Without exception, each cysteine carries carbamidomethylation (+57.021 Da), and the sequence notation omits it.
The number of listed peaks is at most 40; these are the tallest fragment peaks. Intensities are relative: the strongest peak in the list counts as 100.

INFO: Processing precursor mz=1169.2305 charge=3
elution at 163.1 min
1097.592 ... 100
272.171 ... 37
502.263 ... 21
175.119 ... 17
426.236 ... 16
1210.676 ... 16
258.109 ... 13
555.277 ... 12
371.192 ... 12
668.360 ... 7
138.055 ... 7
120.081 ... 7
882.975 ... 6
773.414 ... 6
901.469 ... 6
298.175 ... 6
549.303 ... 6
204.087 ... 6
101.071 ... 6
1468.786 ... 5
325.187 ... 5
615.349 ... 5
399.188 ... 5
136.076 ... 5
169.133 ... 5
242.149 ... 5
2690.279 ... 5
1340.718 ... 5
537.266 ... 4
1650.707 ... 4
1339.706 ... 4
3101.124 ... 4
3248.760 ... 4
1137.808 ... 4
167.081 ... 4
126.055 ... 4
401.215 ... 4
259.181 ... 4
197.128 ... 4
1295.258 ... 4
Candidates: {"GFSPSVDWETVDFDSAPSIQELPVQSAITEPR at M+1": "90%"}
PTMs: none
Elemental formula: C156H234N38O54
Backbone bonds with an ion: 11 of 31
Protein match: Sulfite oxidase, mitochondrial (SUOX, P51687)
Residues: 402-433
Explained peaks: 101.071: imm Q | 120.081: imm F | 169.133: internal PV-CO | 175.119: y1 | 197.128: internal PV | 242.149: internal IQ | 258.109: internal QE | 272.171: y2 | 298.175: internal PSI | 325.187: internal PVQ | 371.192: internal IQE | 399.188: internal PSVD | 401.215: y3 | 426.236: internal PSIQ | 502.263: y4 | 549.303: y10²⁺ | 555.277: internal PSIQE | 615.349: y5 | 668.360: internal PSIQEL | 773.414: y7 | 882.975: y16²⁺ | 901.469: y8 | 1097.592: y10 | 1210.676: y11 | 1339.706: y12 | 1340.718: y12+i

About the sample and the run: In terms of species, the sample is from Homo sapiens. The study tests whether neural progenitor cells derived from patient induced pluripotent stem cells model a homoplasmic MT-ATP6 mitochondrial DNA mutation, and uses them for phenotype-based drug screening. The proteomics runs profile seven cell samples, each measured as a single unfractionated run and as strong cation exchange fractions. Sample conditions: method: strong cation exchange fractionation; extract: strong cation exchange peptide fraction; fraction: SCX fraction 4. Digestion: trypsin. Fragmented by HCD.